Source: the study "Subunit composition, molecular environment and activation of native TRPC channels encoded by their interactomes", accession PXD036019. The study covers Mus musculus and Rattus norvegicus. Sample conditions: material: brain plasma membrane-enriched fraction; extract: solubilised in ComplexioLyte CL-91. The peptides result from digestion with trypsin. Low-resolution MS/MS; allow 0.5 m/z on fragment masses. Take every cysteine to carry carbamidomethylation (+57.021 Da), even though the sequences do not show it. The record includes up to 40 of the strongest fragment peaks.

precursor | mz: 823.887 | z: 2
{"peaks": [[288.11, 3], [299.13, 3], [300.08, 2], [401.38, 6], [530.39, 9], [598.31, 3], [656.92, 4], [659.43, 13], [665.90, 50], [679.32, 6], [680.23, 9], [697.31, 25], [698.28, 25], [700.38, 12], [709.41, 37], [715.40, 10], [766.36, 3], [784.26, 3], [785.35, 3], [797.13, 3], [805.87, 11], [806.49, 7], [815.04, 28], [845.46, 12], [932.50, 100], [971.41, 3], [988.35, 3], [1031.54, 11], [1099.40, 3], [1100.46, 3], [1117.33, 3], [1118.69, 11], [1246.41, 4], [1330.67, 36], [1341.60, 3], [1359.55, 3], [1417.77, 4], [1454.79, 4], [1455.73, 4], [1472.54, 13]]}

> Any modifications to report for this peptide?
No modifications to list.

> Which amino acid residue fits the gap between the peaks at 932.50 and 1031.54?
The gap amounts to 99.04; the matching residue is valine (V) at residue mass 99.07.

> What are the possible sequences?
DNSPDSVSWEELLR (almost certain, 99%)

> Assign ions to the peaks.
y2 (288.11), b3-H2O (299.13), y3 (401.38), y4 (530.39), b6-H2O (598.31), y11-H2O²⁺ (656.92), y5 (659.43), y11²⁺ (665.90), b7-H2O (697.31), y12-H2O²⁺ (700.38), y12²⁺ (709.41), b7 (715.40), y13²⁺ (766.36), b8-H2O (784.26), p-H2O²⁺ (815.04), y6 (845.46), y7 (932.50), b9-NH3 (971.41), b9 (988.35), y8 (1031.54), b10-H2O (1099.40), b10-NH3 (1100.46), y9 (1118.69), b11 (1246.41), y11 (1330.67), b12-H2O (1341.60), b12 (1359.55), y12 (1417.77), b13-H2O (1454.79), b13 (1472.54)

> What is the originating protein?
Pre-B-cell leukemia transcription factor-interacting protein 1 (Pbxip1, A2VD12, Rattus norvegicus), residues 557 to 570.

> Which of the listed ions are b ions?
b7, b9, b11, b12 and b13.